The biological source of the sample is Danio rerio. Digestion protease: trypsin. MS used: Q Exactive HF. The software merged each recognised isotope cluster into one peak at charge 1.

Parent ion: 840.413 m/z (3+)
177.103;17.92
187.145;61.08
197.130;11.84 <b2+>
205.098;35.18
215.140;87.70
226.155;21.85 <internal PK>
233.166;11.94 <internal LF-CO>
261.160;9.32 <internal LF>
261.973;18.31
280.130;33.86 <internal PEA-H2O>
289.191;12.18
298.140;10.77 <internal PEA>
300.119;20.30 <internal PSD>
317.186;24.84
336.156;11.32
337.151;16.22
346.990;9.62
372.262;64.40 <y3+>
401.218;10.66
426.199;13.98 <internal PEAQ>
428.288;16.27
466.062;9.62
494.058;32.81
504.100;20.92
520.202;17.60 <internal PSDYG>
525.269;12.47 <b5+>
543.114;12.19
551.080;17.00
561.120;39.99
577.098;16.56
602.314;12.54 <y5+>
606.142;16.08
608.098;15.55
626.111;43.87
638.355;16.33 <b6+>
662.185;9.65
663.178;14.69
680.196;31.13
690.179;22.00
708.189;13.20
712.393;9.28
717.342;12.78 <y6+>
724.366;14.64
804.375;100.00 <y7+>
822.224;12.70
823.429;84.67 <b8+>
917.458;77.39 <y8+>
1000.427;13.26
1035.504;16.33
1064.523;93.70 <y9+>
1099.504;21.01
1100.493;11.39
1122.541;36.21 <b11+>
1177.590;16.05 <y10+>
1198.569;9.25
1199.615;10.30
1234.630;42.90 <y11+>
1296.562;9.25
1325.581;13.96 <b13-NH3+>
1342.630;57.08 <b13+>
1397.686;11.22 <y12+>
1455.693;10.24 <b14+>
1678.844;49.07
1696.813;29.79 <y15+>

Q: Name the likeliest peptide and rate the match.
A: VPEAQLGQPSDYGLFLSDDDPKK (confident)